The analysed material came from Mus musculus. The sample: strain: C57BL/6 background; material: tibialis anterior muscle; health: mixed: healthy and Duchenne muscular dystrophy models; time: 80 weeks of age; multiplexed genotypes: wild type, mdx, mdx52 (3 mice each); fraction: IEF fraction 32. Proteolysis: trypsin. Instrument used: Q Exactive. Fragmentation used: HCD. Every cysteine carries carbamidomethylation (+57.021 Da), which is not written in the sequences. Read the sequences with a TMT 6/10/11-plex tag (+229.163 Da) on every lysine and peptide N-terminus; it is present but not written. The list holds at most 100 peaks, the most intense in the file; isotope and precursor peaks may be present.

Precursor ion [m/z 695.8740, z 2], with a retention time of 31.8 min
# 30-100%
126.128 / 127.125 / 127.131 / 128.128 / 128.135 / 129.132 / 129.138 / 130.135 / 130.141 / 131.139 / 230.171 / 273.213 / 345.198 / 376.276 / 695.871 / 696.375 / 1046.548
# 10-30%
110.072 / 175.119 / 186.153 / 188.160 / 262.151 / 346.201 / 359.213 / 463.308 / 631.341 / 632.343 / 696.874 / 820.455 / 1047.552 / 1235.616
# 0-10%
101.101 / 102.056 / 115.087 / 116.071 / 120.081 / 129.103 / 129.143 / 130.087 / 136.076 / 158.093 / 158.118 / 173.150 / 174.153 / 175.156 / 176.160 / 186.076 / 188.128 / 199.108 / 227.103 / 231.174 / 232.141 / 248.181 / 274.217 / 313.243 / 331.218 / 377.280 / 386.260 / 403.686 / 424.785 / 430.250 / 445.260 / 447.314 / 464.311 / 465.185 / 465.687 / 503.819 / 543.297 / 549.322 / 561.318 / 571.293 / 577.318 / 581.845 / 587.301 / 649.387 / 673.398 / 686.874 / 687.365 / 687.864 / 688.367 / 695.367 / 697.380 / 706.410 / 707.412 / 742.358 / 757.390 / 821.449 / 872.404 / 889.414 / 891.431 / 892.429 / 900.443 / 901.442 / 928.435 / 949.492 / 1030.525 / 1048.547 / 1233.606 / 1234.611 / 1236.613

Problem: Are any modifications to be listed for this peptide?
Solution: No, there is none to report.

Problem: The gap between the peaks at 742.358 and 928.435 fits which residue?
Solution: The gap comes to 186.077. The residue that fits is tryptophan (W), residue mass 186.079.

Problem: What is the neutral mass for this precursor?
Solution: First m/z − 1.00728, then × 2: 1389.733 Da.

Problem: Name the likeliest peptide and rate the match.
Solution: DPENGWSK - 99%

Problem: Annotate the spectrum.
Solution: imm. E = 102.06, tag reporter = 126.13, tag reporter = 127.13, tag reporter = 127.13, tag reporter = 128.13, tag reporter = 128.14, tag reporter = 129.13, tag reporter = 129.14, tag reporter = 129.14, tag reporter = 130.14, tag reporter = 130.14, tag reporter = 131.14, tag ion = 230.17, tag ion isotope = 231.17, b1 = 345.20, b1 isotope = 346.20, y1 = 376.28, y1 isotope = 377.28, y2 = 463.31, y2 isotope = 464.31, a3 = 543.30, b3 = 571.29, y3 = 649.39, p-H2O++ = 686.87, p-NH3++ = 687.37, p-NH3++ isotope = 687.86, p++ = 695.87, p++ isotope = 696.38, p++ 2nd isotope = 696.87, p++ 3rd isotope = 697.38, y4 = 706.41, y4 isotope = 707.41, b5 = 742.36, y5 = 820.46, a6 = 900.44, a6 isotope = 901.44, b6 = 928.44, y6 = 949.49, y7 = 1046.55, y7 isotope = 1047.55, y7 2nd isotope = 1048.55

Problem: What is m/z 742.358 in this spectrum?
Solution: Identity of m/z 742.358: b5 - the first 5 residues (DPENG), charge 1+.